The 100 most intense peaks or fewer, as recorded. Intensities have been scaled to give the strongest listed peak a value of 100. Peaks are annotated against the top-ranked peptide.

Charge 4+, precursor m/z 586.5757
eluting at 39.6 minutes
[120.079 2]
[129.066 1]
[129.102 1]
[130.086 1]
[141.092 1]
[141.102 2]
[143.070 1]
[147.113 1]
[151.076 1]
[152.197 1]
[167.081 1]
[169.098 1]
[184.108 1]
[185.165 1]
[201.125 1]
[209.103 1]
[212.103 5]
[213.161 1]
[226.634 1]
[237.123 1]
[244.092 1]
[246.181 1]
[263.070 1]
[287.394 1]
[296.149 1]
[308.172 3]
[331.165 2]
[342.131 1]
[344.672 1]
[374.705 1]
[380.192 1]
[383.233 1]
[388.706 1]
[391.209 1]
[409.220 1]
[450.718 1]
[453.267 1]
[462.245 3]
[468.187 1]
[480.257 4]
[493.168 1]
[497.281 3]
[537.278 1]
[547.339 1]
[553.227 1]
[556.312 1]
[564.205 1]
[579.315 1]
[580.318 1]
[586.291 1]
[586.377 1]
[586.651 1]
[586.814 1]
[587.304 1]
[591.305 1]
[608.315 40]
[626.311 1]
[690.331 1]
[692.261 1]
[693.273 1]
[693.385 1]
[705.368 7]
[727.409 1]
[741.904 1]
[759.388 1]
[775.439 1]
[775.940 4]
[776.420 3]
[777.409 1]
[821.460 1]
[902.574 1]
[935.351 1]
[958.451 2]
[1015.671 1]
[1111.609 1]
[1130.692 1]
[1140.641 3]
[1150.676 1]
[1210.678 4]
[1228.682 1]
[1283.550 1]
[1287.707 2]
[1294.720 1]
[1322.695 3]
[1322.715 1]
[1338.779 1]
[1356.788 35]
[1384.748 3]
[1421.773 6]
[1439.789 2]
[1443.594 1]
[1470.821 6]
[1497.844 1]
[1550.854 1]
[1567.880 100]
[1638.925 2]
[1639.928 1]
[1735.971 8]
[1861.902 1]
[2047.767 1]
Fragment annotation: 147.113 [y1]; 246.181 [y2]; 902.574 [y8]; 1015.671 [y9]; 1130.692 [y10]; 1356.788 [y12]; 1470.821 [y13]; 1567.880 [y14]; 1638.925 [y15]; 1735.971 [y16]; 209.103 [b2]; 308.172 [b3]; 409.220 [b4]; 480.257 [b5]; 608.315 [b6]; 705.368 [b7]; 388.706 [b8++]; 129.102 [y1-H2O]; 130.086 [y1-NH3]; 1338.779 [y12-H2O]; 727.409 [y13-NH3++]; 1550.854 [y14-NH3]; 775.439 [y14-H2O++]; 391.209 [b4-H2O]; 462.245 [b5-H2O]; 296.149 [b6-NH3++]; 344.672 [b7-NH3++]; 380.192 [b8-NH3++]; 580.318 [a6]; 141.102 [internal PA-CO]; 169.098 [internal PA]; 184.108 [internal PN-CO]; 185.165 [internal IV-CO]; 201.125 [internal VT]; 212.103 [internal PN]; 213.161 [internal IV]; 342.131 [internal PED]; 553.227 [internal PNPED]; 1639.928 [y15 isotope]
Possible identities:
  AHVTAQPAPNPEDLKRATSIVK 90%
Modifications: none
Calculated mass: 2342.2706 Da
Matched intensity: 77%
Bond coverage: 14 of 21
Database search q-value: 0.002
Taxon: Bos taurus
Neutral mass: 2342.274 Da
Order taken from the database: A1-H2, P11-E12, K15-I20

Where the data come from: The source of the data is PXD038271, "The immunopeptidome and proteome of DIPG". Organism: Homo sapiens. No protease was added before measurement.